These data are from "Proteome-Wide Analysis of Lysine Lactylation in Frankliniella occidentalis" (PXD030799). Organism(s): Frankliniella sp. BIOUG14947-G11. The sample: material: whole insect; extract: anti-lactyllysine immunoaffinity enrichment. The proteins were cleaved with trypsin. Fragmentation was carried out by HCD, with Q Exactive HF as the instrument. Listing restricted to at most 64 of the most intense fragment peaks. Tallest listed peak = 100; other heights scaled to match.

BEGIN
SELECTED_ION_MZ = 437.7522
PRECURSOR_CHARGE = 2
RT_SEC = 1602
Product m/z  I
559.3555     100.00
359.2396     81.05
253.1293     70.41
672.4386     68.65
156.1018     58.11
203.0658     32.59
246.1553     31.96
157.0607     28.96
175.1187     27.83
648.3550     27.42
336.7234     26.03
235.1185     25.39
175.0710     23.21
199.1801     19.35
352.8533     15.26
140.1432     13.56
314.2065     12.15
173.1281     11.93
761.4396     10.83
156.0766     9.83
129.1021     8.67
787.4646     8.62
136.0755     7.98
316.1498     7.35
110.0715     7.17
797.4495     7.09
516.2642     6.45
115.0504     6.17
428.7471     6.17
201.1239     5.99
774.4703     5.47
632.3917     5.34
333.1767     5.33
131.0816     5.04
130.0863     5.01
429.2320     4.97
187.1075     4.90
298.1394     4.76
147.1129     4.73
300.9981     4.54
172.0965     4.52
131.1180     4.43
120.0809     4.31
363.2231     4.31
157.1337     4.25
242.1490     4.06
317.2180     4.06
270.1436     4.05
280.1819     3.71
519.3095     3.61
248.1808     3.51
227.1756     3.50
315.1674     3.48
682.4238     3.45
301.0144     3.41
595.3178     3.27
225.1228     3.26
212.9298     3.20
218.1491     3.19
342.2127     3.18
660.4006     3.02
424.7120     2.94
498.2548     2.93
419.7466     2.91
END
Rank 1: SDLK(+72.02)IAR
Conf.: likely
Observed mass: 873.490 Da
What each peak is: 175.07 = a2, 175.12 = y1, 203.07 = b2, 246.16 = y2, 280.18 = y4^2, 298.14 = b3-18, 314.21 = int LK(+72.02), 316.15 = b3, 336.72 = y5^2, 342.21 = y3-17, 359.24 = y3, 428.75 = precursor-18^2, 429.23 = int DLK(+72.02), 498.25 = b4-18, 516.26 = b4, 559.36 = y4, 672.44 = y5, 787.46 = y6